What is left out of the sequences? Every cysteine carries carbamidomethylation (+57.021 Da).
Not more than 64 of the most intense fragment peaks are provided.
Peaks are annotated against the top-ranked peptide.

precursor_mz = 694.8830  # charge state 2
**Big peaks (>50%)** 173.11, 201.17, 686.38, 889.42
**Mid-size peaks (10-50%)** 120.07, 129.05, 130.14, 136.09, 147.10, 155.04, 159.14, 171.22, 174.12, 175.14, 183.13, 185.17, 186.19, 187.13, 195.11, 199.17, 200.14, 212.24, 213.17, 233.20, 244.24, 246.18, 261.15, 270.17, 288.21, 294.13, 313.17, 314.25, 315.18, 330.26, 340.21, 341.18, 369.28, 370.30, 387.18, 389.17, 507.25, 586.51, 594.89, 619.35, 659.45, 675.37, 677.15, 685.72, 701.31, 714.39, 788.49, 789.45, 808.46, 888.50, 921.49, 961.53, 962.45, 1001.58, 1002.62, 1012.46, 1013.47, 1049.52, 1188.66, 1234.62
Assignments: y1 +R 175.14, y2 +L 288.21, y7 808.46, y8 +L 921.49, y9 +Q 1049.52, y11 +GQ 1234.62, b1 +[Delta:H(2)C(2)]-K 155.04, b2 +G 212.24, b3 +Q 340.21, y2-H2O 270.17, b2-NH3 195.11, Imm-F 120.07
Peptide: [Delta:H(2)C(2)]-KGQQLSSFAQLR
Confidence: likely
Could also be: -
Neutral mass: 1387.751 Da

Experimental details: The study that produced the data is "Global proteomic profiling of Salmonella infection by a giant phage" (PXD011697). Sample conditions: organism: Salmonella enterica serovar Typhimurium; material: cells; medium: M9CA medium with glucose. For digestion, trypsin was used. The instrument used was Orbitrap Fusion Lumos. MS2 resolution: low (0.5 m/z tolerance).